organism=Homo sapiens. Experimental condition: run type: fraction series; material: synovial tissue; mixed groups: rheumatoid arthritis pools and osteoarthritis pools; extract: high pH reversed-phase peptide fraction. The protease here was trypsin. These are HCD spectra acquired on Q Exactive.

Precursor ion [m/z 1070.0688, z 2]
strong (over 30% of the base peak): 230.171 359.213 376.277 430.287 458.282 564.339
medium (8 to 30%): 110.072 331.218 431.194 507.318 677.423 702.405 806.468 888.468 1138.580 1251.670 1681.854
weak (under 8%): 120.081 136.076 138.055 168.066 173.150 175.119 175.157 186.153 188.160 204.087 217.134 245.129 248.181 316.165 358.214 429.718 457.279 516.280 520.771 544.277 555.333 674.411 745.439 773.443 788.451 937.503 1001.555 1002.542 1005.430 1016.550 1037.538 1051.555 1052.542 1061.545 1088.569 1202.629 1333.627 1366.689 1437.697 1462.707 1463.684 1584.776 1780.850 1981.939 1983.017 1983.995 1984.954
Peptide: (+229.16)-EVPFADLSNMEIGMK(+229.16) (99%)
Mods: a TMT 6/10/11-plex tag on the N-terminus and a TMT 6/10/11-plex tag on K15
Molecular formula: C89[13C]8H157N19[15N]2O28S2
Calculated mass: 2138.1157 Da
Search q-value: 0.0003
Protein match: Scaffold protein ILK (ILK, Q13418)
Protein positions: 389-403
Neutral mass: 2138.123 Da
Stretches of unproven order: none
Peaks accounted for:
imm. F	120.081
PF-28 internal	217.134
whole tag	230.171
PF internal	245.129
PFA internal	316.165
a1	331.218
b1	359.213
y1	376.277
a2	430.287
PFAD internal	431.194
b2	458.282
y2	507.318
PFADL internal	544.277
b3	555.333
y3	564.339
a4	674.411
y4	677.423
b4	702.405
b5	773.443
y5-18	788.451
y5	806.468
b6	888.468
y6	937.503
b7	1001.555
y7	1051.555
precursor-17^2	1061.545
y8	1138.580
b9	1202.629
y9	1251.670
y10	1366.689
b11	1462.707
y13	1681.854